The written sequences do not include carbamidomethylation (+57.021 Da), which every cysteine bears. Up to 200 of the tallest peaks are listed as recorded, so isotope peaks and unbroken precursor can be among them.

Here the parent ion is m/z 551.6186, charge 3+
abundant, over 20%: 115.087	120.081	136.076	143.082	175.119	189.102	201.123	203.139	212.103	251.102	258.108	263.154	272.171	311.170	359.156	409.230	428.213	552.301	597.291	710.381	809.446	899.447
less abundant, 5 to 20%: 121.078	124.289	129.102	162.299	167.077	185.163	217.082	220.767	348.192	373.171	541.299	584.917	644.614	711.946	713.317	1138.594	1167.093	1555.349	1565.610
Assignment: AADTGVESIVIGMPHR - 99%
Modifications: none
Elemental formula: C70H117N21O23S
Theoretical neutral mass: 1651.8352 Da
Share of listed intensity explained: 39%
Backbone bonds with an ion: 9 of 15
From protein: 2-oxoglutarate dehydrogenase, mitochondrial (LOC112275989, A0A2K1IIE6)
Location: 305-320
Organism: Physcomitrium patens
Neutral mass: 1651.834 Da
Residues the ladder does not order: G5-V6, E7-I9, G12-M13, P14-H15
Assignments:
115.087  a2
143.082  b2
175.119  y1
258.108  b3
359.156  b4
373.171  internal DTGV
409.230  y3
597.291  y5
710.381  y6
713.317  b8-H2O
809.446  y7
1138.594  y10

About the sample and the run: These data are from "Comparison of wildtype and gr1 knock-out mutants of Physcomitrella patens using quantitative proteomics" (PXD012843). The sample was obtained from Physcomitrium patens. The sample: material: protonema; treatment: low light; mixed genotypes: wild type background (plastid roGFP2 sensor line) and gr1 knockout. Digested with trypsin. Fragmentation was carried out by HCD, with Q Exactive as the instrument.